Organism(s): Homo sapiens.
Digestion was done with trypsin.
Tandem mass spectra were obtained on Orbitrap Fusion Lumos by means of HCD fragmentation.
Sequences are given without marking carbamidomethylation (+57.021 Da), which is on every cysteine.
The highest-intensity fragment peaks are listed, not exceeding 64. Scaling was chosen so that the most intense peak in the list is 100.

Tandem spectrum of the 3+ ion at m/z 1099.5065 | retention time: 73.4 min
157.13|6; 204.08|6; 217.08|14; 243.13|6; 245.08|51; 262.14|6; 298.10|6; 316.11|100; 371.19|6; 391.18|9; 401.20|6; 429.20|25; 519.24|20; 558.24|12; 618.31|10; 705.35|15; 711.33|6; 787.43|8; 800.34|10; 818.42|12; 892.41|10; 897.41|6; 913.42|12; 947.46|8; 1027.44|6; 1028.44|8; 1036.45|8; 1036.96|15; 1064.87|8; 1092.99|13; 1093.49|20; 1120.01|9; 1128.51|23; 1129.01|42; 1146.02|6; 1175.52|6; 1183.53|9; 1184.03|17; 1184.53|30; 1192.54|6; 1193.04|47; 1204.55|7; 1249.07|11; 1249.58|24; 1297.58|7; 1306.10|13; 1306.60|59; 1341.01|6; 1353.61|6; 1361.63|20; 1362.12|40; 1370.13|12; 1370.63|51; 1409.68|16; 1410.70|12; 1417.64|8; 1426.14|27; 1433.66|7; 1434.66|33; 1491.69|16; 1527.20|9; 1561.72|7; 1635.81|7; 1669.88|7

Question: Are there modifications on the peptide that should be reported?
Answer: Yes, this peptide carries deamidation on N14.

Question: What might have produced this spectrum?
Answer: DEALEQNIQALEEN(+0.98)HQTQEQESLVQEDK 0.85

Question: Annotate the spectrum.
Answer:
b3 316.11
b2 245.08
y19++ isotope 1129.01
y23-NH3++ isotope 1362.12
y24++ 1434.66
y20-NH3++ isotope 1184.53
y24-NH3++ 1426.14
b4 429.20
y21++ isotope 1249.58
y19++ 1128.51
y23-NH3++ 1361.63
y4 519.24
precursor-H2O+++ 1093.49
y20-NH3++ 1184.03
y17++ isotope 1036.96
a2 217.08
y22++ 1306.10
y18++ 1092.99
b8 913.42
b5 558.24
y23++ 1370.13
y7 818.42
y21++ 1249.07
b7 800.34
y5 618.31
y3 391.18
y19-NH3++ 1120.01
y20-H2O++ 1183.53
y8 947.46
y17++ 1036.45
y12 1433.66
y22-NH3++ 1297.58
y13 1561.72
b20++ 1175.52
y2 262.14
y7-NH3++ 401.20
int(LEQ) 371.19
y17-H2O++ 1027.44
b3-H2O 298.10
y20++ 1192.54
int(LE) 243.13

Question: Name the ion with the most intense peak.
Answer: At m/z 316.11: b3, corresponding to the first 3 residues (DEA), charge 1+.

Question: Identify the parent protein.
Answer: Microtubule-associated protein 1A (MAP1A, P78559), residues 1562 to 1589.

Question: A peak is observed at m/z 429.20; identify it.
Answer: m/z 429.20 = b4; the first 4 residues (DEAL), charge 1+.

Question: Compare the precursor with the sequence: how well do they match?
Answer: Theory gives m/z 1099.5061; the error is then +0.4 ppm.